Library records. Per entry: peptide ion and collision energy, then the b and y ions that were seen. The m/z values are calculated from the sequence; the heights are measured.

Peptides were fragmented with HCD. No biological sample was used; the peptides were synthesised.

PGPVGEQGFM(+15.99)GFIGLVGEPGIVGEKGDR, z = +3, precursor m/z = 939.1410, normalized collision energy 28
155.081 9 b2+
175.119 13 y1+
252.134 2 b3+
347.167 6 y3+
351.203 20 b4+
380.701 3 y7++
408.224 3 b5+
437.243 2 y8++
465.754 3 y9++
475.262 10 y4+
514.280 71 y10++
537.267 13 b6+
578.801 3 y11++
604.305 2 y5+
607.312 11 y12++
656.846 9 y13++
661.326 22 y6+
665.325 9 b7+
713.388 2 y14++
722.347 3 b8+
741.899 7 y15++
760.395 20 y7+
869.415 8 b9+
873.479 5 y8+
930.500 13 y9+
1016.451 8 b10+
1027.553 100 y10+
1073.472 16 b11+
1076.049 2 y21++
1156.596 13 y11+
1213.617 64 y12+
1220.541 24 b12+
1233.110 3 y24++
1312.686 18 y13+
1333.625 11 b13+
1390.646 21 b14+
1425.770 3 y14+
1482.791 13 y15+
1503.730 8 b15+
1602.798 3 b16+

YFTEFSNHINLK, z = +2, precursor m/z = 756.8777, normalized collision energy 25
147.113 15 y1+
260.197 11 y2+
311.139 45 b2+
374.240 27 y3+
412.187 18 b3+
486.767 9 y8++
487.324 14 y4+
541.229 9 b4+
551.288 9 y9++
601.812 100 y10++
624.383 12 y5+
627.283 4 b10++
675.346 39 y11++
683.825 2 b11++
688.298 3 b5+
738.426 13 y6+
775.330 1 b6+
825.458 43 y7+
889.373 1 b7+
972.526 45 y8+
1026.432 11 b8+
1101.569 29 y9+
1139.516 14 b9+
1202.616 72 y10+
1253.559 10 b10+
1349.685 3 y11+
1366.643 12 b11+

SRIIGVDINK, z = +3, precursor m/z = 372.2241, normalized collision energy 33
147.113 26 y1+
244.140 61 b2+
245.137 6 y4++
261.156 63 y2+
357.224 50 b3+
374.240 22 y3+
470.309 14 b4+
489.267 46 y4+
527.330 100 b5+
588.335 3 y5+
626.398 3 b6+
645.357 12 y6+
741.425 6 b7+

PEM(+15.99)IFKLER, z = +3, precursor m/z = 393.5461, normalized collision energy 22
175.119 12 y1+
209.126 8 y3++
227.103 12 b2+
273.174 10 y4++
304.162 18 y2+
346.708 8 y5++
374.138 19 b3+
381.696 1 b6++
403.250 5 y6++
417.246 72 y3+
438.238 4 b7++
476.768 39 y7++
487.222 29 b4+
502.760 3 b8++
541.289 100 y8++
545.341 31 y4+
634.291 11 b5+
692.409 10 y5+
762.385 2 b6+
805.493 4 y6+